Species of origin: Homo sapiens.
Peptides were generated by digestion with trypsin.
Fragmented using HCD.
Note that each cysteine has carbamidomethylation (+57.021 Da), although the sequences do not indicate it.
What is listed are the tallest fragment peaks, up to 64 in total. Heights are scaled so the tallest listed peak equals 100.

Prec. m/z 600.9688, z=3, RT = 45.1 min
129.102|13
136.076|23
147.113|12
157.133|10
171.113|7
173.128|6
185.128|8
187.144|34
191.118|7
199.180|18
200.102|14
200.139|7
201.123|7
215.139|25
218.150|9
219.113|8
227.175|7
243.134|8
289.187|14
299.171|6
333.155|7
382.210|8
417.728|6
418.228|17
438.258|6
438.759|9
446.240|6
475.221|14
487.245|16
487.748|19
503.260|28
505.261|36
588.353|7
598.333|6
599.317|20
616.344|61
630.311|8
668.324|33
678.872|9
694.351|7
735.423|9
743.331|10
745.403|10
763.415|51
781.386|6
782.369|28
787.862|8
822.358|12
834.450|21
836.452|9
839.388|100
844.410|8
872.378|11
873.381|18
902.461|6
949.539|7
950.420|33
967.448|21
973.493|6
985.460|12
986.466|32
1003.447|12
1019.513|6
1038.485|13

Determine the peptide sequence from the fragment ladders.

Precursor m/z 600.9688 at 3+ works out to 1799.885 Da neutral mass.

The y ladder begins at 19.018 (water plus a proton) and is read from the C-terminus:
y1 147.113: +128.095 = K
y2 218.150: +71.037 = A
y3 289.187: +71.037 = A
y4 418.228: +129.041 = E
y5 505.261: +87.033 = S
y6 668.324: +163.063 = Y
y7 782.369: +114.045 = N
y8 839.388: +57.019 = G
y9 967.448: +128.060 = Q
y10 1038.485: +71.037 = A
The gap from the last y ion to the whole peptide (MH+) is 762.41, which corresponds to an open gap

b series, N-terminal residue first, counted from a proton (1.007):
b? 171.113: +170.106 = a gap that fits A + V, or G + L/I (order open)
b? 503.260: +332.147 = an open gap
b? 616.344: +113.084 = L/I
b? 763.415: +147.071 = F
b? 834.450: +71.035 = A

These steps get as far as <170.106><332.147>LFAQGNYSEAAK, leaving the gaps open. L is written for L/I.

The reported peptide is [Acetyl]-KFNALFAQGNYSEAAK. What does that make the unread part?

- [Acetyl]-K: calculated 170.106, observed 170.106
- FNA: calculated 332.148, observed 332.147
Total: 1799.884 Da calculated, 1799.885 Da from the precursor.

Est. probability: 99%
Fragment assignments:
- 839.388: y8+
- 616.344: b5+
- 763.415: b6+
- 505.261: y5+
- 950.420: y9-NH3+
- 668.324: y6+
- 782.369: y7+
- 503.260: b4+
- 136.076: imm(Y)
- 834.450: b7+
- 967.448: y9+
- 599.317: b5-NH3+
- 418.228: y4+
- 487.245: y5-H2O+
- 289.187: y3+
- 200.102: internal AQ
- 475.221: y9-H2O++
- 1038.485: y10+
- 129.102: y1-H2O+
- 822.358: y8-NH3+
- 147.113: y1+
- 157.133: internal AL-CO
- 745.403: b6-H2O+
- 218.150: y2+
- 185.128: internal AL
- 382.210: b6++
- 219.113: internal FA
- 201.123: y2-NH3+
- 200.139: y2-H2O+
- 171.113: b1+
- 191.118: internal FA-CO
- 333.155: internal FNA
- 588.353: a5+
- 598.333: b5-H2O+
- 299.171: internal NAL
- 446.240: internal FNAL
- 417.728: b7++